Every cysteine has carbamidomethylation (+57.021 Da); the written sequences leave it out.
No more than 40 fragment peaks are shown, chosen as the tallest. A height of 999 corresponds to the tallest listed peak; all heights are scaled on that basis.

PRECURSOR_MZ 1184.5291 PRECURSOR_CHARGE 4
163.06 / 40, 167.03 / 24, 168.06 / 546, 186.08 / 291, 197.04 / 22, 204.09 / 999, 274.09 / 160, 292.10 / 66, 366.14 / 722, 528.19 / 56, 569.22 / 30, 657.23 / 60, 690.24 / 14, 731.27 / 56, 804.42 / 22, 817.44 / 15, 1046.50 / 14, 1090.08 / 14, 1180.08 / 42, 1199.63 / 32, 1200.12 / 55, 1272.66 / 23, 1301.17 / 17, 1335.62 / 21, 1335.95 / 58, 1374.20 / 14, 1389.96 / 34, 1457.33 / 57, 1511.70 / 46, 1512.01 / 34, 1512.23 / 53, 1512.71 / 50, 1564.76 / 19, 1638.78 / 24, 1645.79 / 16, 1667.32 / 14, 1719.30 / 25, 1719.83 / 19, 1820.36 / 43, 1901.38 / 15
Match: unidentified
Measured neutral mass: 4734.087 Da

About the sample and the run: Enzyme: trypsin. Peptide fragmentation: HCD.